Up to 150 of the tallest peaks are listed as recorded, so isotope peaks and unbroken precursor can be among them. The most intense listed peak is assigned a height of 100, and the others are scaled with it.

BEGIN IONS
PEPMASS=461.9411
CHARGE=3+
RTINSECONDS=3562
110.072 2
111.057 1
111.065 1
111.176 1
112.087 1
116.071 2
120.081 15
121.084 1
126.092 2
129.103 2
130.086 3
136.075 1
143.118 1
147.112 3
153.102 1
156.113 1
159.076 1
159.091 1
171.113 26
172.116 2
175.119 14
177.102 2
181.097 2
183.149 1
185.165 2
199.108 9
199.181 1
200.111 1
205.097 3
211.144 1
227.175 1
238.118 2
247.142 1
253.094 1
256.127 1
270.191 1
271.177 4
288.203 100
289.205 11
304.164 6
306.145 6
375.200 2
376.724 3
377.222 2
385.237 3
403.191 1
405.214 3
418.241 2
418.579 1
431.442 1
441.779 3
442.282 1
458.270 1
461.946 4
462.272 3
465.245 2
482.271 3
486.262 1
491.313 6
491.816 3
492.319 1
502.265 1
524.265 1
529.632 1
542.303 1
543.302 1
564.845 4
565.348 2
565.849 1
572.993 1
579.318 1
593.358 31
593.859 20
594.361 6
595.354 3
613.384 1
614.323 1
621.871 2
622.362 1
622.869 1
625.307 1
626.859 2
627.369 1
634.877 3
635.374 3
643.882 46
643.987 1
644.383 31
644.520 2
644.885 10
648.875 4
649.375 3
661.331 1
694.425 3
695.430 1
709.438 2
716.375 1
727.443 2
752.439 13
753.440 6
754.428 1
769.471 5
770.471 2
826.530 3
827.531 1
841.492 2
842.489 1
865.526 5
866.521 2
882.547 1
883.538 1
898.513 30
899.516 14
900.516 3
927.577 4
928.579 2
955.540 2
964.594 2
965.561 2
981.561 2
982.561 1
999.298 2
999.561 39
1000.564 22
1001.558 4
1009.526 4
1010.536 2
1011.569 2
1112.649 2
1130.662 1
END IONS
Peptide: PTGFVLPIRDIR - very high, 99%
PTMs: none | Calculated monoisotopic mass: 1382.8034 Da | Precursor mass error: -1.4 ppm | Bonds covered: 8 of 11 | Source protein: C-1-tetrahydrofolate synthase, cytoplasmic (Mthfd1, Q922D8) | Observed mass: 1382.801 Da | Termini: one end was not made by the enzyme | Residues the ladder does not order: P7-D10
Peak annotations:
* 175.119 = y1 +R
* 288.203 = y2 +I
* 769.471 = y6
* 385.237 = y6(2+)
* 882.547 = y7 +L
* 441.779 = y7(2+)
* 491.313 = y8(2+) +V
* 564.845 = y9(2+) +F
* 593.358 = y10(2+) +G
* 643.882 = y11(2+) +T
* 199.108 = b2 +PT
* 256.127 = b3 +G
* 502.265 = b5 +FV
* 270.191 = y2-H2O
* 271.177 = y2-NH3
* 542.303 = y4-NH3
* 752.439 = y6-NH3
* 376.724 = y6-NH3(2+)
* 865.526 = y7-NH3
* 964.594 = y8-NH3
* 634.877 = y11-H2O(2+)
* 181.097 = b2-H2O
* 238.118 = b3-H2O
* 171.113 = a2
* 159.076 = TG internal
* 177.102 = GF-CO internal
* 183.149 = LP-CO internal
* 205.097 = GF internal
* 211.144 = LP internal
* 247.142 = FV internal
* 304.164 = GFV internal
* 306.145 = TGF internal
* 405.214 = TGFV internal
* 482.271 = PIRD internal
* 595.354 = PIRDI internal
* 112.087 = immonium R-NH3
* 120.081 = immonium F
* 121.084 = immonium F+i
* 172.116 = a2+i
* 200.111 = b2+i
* 289.205 = y2+i
* 442.282 = y7(2+)+i
* 491.816 = y8(2+)+i
* 492.319 = y8(2+)+2i
* 565.348 = y9(2+)+i
* 565.849 = y9(2+)+2i
* 593.859 = y10(2+)+i
* 594.361 = y10(2+)+2i
* 635.374 = y11-H2O(2+)+i
* 644.383 = y11(2+)+i
* 644.885 = y11(2+)+2i
* 753.440 = y6-NH3+i
* 770.471 = y6+i

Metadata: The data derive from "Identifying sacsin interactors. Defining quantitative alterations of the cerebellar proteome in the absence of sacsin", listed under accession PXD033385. Organisms in this study: Homo sapiens and Mus musculus. Proteolytic enzyme: trypsin. Fragmented by HCD.